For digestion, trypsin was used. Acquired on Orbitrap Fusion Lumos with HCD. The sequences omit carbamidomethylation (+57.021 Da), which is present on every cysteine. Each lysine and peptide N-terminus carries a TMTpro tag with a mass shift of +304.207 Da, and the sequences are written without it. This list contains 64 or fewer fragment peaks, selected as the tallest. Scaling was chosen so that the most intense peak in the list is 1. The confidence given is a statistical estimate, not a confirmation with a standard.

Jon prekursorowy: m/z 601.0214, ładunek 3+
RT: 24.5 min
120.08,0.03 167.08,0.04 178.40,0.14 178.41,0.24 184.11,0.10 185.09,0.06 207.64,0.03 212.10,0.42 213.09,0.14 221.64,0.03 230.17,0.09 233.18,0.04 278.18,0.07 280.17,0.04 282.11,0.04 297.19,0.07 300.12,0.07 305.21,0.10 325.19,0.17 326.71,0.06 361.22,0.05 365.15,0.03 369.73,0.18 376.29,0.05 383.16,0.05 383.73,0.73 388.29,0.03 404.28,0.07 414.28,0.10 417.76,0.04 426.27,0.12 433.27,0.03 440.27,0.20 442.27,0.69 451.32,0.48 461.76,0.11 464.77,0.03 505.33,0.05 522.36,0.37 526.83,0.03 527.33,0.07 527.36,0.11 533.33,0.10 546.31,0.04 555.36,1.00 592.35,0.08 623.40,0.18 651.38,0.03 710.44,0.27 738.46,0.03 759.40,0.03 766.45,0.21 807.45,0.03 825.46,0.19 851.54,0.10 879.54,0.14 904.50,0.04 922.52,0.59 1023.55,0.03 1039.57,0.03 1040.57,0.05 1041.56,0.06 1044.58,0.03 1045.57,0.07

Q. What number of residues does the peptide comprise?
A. Residue count: 11.

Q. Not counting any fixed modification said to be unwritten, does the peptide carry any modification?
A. No modifications to list.

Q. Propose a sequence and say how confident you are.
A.
1) HLPNLPDSTAK (confident, 99%)

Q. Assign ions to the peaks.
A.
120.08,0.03 [?] 167.08,0.04 [?] 178.40,0.14 [?] 178.41,0.24 [?] 184.11,0.10 [int. PN-CO] 185.09,0.06 [int. PD-CO] 207.64,0.03 [?] 212.10,0.42 [int. PN] 213.09,0.14 [int. PD] 221.64,0.03 [b1^2+] 230.17,0.09 [?] 233.18,0.04 [?] 278.18,0.07 [b2^2+] 280.17,0.04 [?] 282.11,0.04 [int. PDS-H2O] 297.19,0.07 [?] 300.12,0.07 [int. PDS] 305.21,0.10 [tag ion] 325.19,0.17 [int. LPN] 326.71,0.06 [b3^2+] 361.22,0.05 [?] 365.15,0.03 [?] 369.73,0.18 [?] 376.29,0.05 [?] 383.16,0.05 [?] 383.73,0.73 [b4^2+] 388.29,0.03 [?] 404.28,0.07 [?] 414.28,0.10 [a1] 417.76,0.04 [?] 426.27,0.12 [?] 433.27,0.03 [?] 440.27,0.20 [b5^2+] 442.27,0.69 [b1] 451.32,0.48 [y1] 461.76,0.11 [y6^2+] 464.77,0.03 [?] 505.33,0.05 [y2-NH3] 522.36,0.37 [y2] 526.83,0.03 [?] 527.33,0.07 [?] 527.36,0.11 [a2] 533.33,0.10 [?] 546.31,0.04 [b7^2+] 555.36,1.00 [b2] 592.35,0.08 [?] 623.40,0.18 [y3] 651.38,0.03 [?] 710.44,0.27 [y4] 738.46,0.03 [a4] 759.40,0.03 [?] 766.45,0.21 [b4] 807.45,0.03 [y5-H2O] 825.46,0.19 [y5] 851.54,0.10 [a5] 879.54,0.14 [b5] 904.50,0.04 [y6-H2O] 922.52,0.59 [y6] 1023.55,0.03 [?] 1039.57,0.03 [?] 1040.57,0.05 [?] 1041.56,0.06 [?] 1044.58,0.03 [?] 1045.57,0.07 [?]